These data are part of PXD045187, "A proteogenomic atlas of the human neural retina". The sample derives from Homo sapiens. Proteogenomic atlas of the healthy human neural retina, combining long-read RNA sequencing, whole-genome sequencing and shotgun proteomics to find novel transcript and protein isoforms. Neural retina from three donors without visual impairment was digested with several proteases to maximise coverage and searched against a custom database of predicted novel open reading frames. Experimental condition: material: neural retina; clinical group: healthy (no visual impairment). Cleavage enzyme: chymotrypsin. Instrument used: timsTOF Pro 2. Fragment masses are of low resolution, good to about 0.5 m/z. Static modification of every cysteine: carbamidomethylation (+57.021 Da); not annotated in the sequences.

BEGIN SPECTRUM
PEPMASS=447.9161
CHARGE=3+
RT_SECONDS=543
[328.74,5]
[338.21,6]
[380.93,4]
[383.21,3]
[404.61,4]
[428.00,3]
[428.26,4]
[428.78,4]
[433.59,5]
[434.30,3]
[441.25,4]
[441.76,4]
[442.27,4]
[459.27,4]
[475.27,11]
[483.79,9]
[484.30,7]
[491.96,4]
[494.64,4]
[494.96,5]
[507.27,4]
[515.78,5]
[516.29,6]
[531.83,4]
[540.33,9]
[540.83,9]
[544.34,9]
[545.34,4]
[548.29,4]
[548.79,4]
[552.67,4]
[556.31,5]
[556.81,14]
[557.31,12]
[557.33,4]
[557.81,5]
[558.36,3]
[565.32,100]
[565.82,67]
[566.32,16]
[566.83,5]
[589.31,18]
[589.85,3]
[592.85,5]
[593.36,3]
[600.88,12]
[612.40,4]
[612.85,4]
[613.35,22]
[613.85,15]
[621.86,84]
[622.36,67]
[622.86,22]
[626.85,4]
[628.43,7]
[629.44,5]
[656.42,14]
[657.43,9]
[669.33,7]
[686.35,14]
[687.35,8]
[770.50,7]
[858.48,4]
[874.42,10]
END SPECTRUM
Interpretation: VIVRTSPNHRY [firm, 99%]
Modified residues: none; Formula: C59H96N20O16; Calculated mass: 1340.7313 Da; Precursor error: -3.6 ppm; Share of listed intensity explained: 37%; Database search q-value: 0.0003; Protein match: Vesicle-fusing ATPase (NSF, P46459); Location: 35-45; Species: Homo sapiens; Precursor neutral mass: 1340.726 Da
Peak annotations:
565.32: y9++
621.86: y10++
589.31: y4
656.42: b6
686.35: y5
475.27: y3
874.42: y7
338.21: y2
328.74: b6++
515.78: y8++
434.30: b8++